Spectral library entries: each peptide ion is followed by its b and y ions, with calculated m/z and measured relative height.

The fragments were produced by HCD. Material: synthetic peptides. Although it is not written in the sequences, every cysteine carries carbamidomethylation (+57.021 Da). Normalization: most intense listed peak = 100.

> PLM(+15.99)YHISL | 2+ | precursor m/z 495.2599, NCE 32
110.071 [22] Imm-H
132.102 [30] y1
211.144 [27] b2
219.134 [54] y2
329.655 [66] b5²⁺
332.218 [4] y3
358.180 [31] b3
386.197 [11] b6²⁺
429.713 [25] b7²⁺
469.277 [16] y4
521.243 [20] b4
632.340 [8] y5
658.302 [100] b5
771.386 [9] b6
779.376 [24] y6
892.460 [16] y7

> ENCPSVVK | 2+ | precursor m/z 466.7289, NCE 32
147.113 [34] y1
244.093 [7] b2
246.181 [36] y2
265.171 [4] y5²⁺
345.186 [10] y6²⁺
345.250 [10] y3
404.123 [4] b3
432.282 [25] y4
529.334 [100] y5
689.365 [26] y6
803.408 [5] y7

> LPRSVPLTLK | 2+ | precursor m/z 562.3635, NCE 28
147.113 [76] y1
211.144 [4] b2
260.197 [53] y2
325.703 [13] b6²⁺
361.245 [29] y3
382.245 [5] b7²⁺
432.769 [34] b8²⁺
454.277 [2] b4
457.295 [6] y8²⁺
489.311 [8] b9²⁺
505.821 [10] y9²⁺
553.346 [100] b5
571.381 [20] y5
650.398 [2] b6
757.482 [4] y7
763.482 [48] b7
864.530 [95] b8
977.614 [78] b9

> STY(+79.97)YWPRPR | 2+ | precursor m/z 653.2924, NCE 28
175.119 [63] y1
189.087 [8] b2
263.166 [5] y4²⁺
272.172 [41] y2
356.206 [57] y5²⁺
428.273 [6] y3
432.117 [29] b3
437.738 [48] y6²⁺
525.326 [100] y4
559.253 [22] y7²⁺
595.180 [48] b4
609.776 [19] y8²⁺
711.405 [30] y5
781.259 [15] b5
1034.413 [20] b7
1117.498 [6] y7

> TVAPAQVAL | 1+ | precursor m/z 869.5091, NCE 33
132.102 [8] y1
201.123 [92] b2
203.139 [31] y2
272.160 [62] b3
302.207 [12] y3
369.213 [31] b4
430.266 [27] y4
440.250 [27] b5
501.303 [4] y5
568.309 [54] b6
598.356 [100] y6
667.377 [31] b7
669.393 [31] y7

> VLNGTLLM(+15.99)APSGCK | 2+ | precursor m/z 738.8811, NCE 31
147.113 [12] y1
213.160 [48] b2
307.143 [5] y2
327.203 [12] b3
364.165 [10] y3
384.224 [5] b4
440.207 [1] y8²⁺
451.197 [7] y4
485.272 [6] b5
496.749 [1] y9²⁺
547.273 [4] y10²⁺
548.250 [100] y5
598.356 [1] b6
619.287 [66] y6
632.805 [7] y12²⁺
689.347 [5] y13²⁺
766.322 [67] y7
879.406 [76] y8
992.490 [50] y9
1093.538 [19] y10
1150.559 [29] y11
1264.602 [37] y12

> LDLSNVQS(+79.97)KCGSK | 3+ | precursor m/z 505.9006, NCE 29
147.113 [5] y1
229.118 [100] b2
342.202 [5] b3
487.212 [4] y8²⁺
544.234 [10] y9²⁺
587.750 [25] y10²⁺
644.292 [71] y11²⁺
701.805 [41] y12²⁺
746.290 [12] y6
973.417 [5] y8

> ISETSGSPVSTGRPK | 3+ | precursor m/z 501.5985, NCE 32
147.113 [2] y1
201.123 [22] b2
244.166 [8] y2
279.672 [2] y5²⁺
323.188 [5] y6²⁺
330.166 [1] b3
372.722 [1] y7²⁺
400.267 [2] y3
421.248 [45] y8²⁺
431.214 [2] b4
457.288 [19] y4
464.764 [9] y9²⁺
493.275 [11] y10²⁺
536.791 [25] y11²⁺
558.336 [21] y5
587.315 [43] y12²⁺
645.368 [100] y6
651.836 [29] y13²⁺
662.299 [6] b7
695.352 [71] y14²⁺
744.436 [16] y7
759.352 [1] b8
841.489 [83] y8
928.521 [10] y9
985.543 [14] y10
1072.575 [12] y11
1173.622 [5] y12

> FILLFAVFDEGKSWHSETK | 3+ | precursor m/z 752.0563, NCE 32
147.113 [10] y1
248.160 [15] y2
261.160 [100] b2
374.244 [56] b3
377.203 [4] y3
464.235 [16] y4
487.328 [7] b4
530.265 [2] y9²⁺
594.786 [7] y10²⁺
601.294 [13] y5
652.299 [5] y11²⁺
690.882 [18] b12²⁺
725.833 [24] y12²⁺
775.368 [25] y13²⁺
810.886 [38] y14²⁺
874.405 [16] y7
884.420 [82] y15²⁺
940.963 [38] y16²⁺
997.505 [64] y17²⁺
1002.500 [3] y8
1059.522 [15] y9
1188.564 [10] y10
1303.591 [13] y11
1450.660 [13] y12
1549.728 [2] y13

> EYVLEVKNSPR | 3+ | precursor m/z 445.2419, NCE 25
175.119 [1] y1
272.172 [2] y2
293.113 [2] b2
301.174 [6] y5²⁺
350.709 [18] y6²⁺
359.204 [3] y3
415.230 [27] y7²⁺
471.772 [100] y8²⁺
473.247 [13] y4
521.306 [55] y9²⁺
601.342 [7] y5
602.838 [3] y10²⁺
700.410 [5] y6
829.453 [3] y7